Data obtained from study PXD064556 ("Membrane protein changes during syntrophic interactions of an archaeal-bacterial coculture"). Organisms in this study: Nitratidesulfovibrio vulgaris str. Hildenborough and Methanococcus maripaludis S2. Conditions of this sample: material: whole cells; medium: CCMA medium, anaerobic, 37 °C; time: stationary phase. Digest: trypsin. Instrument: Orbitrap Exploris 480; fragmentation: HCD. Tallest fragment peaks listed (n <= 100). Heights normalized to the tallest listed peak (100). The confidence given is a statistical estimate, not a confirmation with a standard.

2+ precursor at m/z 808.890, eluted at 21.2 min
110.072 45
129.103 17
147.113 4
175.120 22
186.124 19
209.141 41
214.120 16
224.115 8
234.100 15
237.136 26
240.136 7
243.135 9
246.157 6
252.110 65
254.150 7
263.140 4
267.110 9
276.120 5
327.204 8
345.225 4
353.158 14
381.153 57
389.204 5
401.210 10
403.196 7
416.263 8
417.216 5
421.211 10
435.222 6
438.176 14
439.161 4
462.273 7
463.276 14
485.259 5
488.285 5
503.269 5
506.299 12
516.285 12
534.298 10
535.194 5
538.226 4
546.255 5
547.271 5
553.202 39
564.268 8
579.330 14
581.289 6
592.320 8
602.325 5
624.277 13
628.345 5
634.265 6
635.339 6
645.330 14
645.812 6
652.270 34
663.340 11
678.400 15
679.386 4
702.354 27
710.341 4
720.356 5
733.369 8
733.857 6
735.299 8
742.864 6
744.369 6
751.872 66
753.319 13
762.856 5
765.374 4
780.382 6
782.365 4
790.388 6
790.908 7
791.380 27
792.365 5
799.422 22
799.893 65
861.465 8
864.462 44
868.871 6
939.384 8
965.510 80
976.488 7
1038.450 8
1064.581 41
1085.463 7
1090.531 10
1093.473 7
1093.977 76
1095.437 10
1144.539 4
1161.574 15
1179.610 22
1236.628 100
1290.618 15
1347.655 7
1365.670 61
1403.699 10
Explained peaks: 175.12 [y1], 246.16 [y2], 345.23 [y3], 579.33 [y5], 678.40 [y6], 864.46 [y8], 965.51 [y9], 1064.58 [y10], 1179.61 [y11], 1236.63 [y12], 1365.67 [y13], 751.87 [y14++], 780.38 [y15++], 252.11 [b3], 381.15 [b4], 438.18 [b5], 553.20 [b6], 652.27 [b7], 753.32 [b8], 939.38 [b10], 1038.45 [b11], 1347.66 [y13-H2O], 742.86 [y14-H2O++], 234.10 [b3-H2O], 535.19 [b6-H2O], 634.27 [b7-H2O], 224.12 [a3], 353.16 [a4], 624.28 [a7], 799.89 [prec-H2O++], 267.11 [int. HE], 439.16 [int. HEGD], 110.07 [imm. H]
Hits:
  GGHEGDVTGEVSFVAR [secure, 99%]
Formula: C68H105N21O25; Matched intensity: 57%; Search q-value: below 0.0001; Observed mass: 1615.765 Da; Residues whose order the peaks leave open: G9-E10, S12-F13
Likely co-fragmented peptide: NVLEANDKMADQLR (2+), giving 214.12 [b2], 327.20 [b3], 416.26 [y3], 602.33 [y5], 733.37 [y6], 861.47 [y7], 976.49 [y8], 1090.53 [y9], 1161.57 [y10], 1290.62 [y11], 1403.70 [y12]